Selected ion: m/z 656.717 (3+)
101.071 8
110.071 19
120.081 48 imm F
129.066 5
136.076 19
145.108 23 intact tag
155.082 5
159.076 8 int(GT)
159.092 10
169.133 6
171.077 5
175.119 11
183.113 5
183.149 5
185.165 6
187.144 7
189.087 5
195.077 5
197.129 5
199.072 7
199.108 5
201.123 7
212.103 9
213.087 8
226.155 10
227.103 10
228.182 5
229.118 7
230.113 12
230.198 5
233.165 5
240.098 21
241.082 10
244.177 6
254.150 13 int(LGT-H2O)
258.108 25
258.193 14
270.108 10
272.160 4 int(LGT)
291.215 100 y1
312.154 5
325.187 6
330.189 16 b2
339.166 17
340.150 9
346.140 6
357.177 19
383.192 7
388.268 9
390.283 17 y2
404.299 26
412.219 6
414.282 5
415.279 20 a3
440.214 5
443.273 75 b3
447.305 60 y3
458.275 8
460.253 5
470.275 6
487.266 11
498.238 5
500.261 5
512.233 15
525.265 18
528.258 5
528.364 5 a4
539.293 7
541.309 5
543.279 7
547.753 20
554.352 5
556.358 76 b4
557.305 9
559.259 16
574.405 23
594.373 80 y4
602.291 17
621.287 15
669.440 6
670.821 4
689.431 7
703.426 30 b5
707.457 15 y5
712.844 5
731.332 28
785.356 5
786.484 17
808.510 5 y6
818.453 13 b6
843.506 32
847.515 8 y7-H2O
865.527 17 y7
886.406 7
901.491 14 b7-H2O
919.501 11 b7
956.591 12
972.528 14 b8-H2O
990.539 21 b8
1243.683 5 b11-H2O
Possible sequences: {"[iTRAQ4plex]-ANIIFN[Deamidated]TALGTIFGVK[iTRAQ4plex]": 0.99}
Share of listed intensity explained: 48%; Backbone bonds with an ion: 14 of 15; Protein match: Sulfide:quinone oxidoreductase, mitochondrial (Sqor, Q9R112); Precursor neutral mass: 1967.129 Da

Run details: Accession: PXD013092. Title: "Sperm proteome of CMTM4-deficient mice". The sample material stems from Mus musculus. Digest: trypsin. The instrument used was Q Exactive.